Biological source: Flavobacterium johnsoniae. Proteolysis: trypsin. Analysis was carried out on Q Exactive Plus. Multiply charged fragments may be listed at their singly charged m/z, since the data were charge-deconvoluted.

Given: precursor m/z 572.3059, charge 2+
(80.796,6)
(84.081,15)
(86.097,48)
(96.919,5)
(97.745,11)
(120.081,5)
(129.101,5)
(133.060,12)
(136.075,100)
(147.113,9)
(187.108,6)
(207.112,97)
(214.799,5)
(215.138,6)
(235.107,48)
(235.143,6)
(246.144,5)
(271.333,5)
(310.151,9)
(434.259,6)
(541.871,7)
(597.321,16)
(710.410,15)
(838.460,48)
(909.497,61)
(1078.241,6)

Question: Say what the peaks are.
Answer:
| m/z | ion |
|---|---|
| 147.113 | y1 +K |
| 434.259 | y4 +SSI |
| 597.321 | y5 +Y |
| 710.410 | y6 +L |
| 838.460 | y8 +GA |
| 909.497 | y9 +A |
| 235.107 | b2 +AY |
| 129.101 | y1-H2O |
| 207.112 | a2 |
| 84.081 | imm K-NH3 |
| 86.097 | imm L/I |
| 136.075 | imm Y |

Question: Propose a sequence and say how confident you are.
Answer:
* AYAGALYSSIK (almost certain, 99%)

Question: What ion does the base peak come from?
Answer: The ion observed at m/z 136.075 is imm Y. It represents the immonium ion of tyrosine.

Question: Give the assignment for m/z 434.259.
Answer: The signal at m/z 434.259 corresponds to y4, namely the last 4 residues (SSIK), charge 1+.